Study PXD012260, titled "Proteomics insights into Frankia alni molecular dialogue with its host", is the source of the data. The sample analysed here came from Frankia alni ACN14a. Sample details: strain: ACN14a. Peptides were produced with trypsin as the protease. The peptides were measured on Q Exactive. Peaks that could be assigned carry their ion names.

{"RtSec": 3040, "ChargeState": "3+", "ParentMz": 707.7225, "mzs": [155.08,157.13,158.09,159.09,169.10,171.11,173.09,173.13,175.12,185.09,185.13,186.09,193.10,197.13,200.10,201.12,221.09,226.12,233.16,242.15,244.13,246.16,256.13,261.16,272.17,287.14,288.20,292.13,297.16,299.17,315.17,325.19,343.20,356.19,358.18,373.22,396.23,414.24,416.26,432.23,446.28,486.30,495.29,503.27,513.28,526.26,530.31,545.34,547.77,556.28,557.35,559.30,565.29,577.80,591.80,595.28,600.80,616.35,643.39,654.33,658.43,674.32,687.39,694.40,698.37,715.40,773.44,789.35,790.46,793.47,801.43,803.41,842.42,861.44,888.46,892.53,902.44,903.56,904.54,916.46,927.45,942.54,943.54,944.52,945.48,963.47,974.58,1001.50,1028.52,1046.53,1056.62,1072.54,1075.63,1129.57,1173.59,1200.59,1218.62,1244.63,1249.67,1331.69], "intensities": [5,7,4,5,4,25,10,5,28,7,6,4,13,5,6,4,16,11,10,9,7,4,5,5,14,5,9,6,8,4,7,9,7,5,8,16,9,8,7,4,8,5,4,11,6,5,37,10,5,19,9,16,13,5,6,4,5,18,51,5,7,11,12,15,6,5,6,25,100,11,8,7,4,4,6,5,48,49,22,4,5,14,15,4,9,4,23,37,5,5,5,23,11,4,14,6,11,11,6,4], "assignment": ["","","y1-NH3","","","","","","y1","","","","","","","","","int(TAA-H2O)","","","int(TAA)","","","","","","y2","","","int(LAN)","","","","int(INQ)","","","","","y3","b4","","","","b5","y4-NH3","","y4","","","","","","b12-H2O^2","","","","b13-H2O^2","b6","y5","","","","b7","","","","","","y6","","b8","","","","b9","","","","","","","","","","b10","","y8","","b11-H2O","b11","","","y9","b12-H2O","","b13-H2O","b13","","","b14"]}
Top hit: KMTAALANSGTTAIFINQLR
Confidence: 0.99
Mods: none
Mass error: +2.1 ppm
Backbone bonds with an ion: 16 of 19
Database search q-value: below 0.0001
Protein: Protein RecA (recA, Q0RDW5)